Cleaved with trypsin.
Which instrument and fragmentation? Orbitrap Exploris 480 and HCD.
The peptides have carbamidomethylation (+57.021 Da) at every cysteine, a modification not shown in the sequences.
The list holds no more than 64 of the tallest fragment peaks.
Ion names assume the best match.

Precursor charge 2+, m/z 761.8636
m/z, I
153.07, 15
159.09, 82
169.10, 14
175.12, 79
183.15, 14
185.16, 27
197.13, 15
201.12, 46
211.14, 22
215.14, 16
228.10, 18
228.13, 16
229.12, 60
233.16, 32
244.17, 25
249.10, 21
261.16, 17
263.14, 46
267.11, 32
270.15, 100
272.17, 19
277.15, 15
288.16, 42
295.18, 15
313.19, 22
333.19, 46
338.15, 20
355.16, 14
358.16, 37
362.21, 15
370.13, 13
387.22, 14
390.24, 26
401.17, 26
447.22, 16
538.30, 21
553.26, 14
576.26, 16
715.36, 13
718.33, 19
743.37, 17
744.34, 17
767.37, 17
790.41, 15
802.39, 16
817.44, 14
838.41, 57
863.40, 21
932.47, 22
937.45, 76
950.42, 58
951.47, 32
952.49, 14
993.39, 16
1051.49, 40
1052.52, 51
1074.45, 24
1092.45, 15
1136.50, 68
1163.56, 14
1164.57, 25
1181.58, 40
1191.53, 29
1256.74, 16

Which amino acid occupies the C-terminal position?
The residue is lysine (K).

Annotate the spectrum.
y4 447.22, y5 +E 576.26, y7 +TW 863.40, y8 +S 950.42, y9 +W 1136.50, b3 +SSL 288.16, b4 +V 387.22, b10 1191.53, y2-NH3 201.12, y6-H2O 744.34, b3-H2O 270.15, b7-H2O 743.37, Imm-W 159.09

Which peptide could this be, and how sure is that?
SSLVWSTWEDNAK (near certain)

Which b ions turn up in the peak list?
b3, b4 and b10.

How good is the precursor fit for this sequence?
m/z calculated: 761.8623. Resulting error: +1.8 ppm.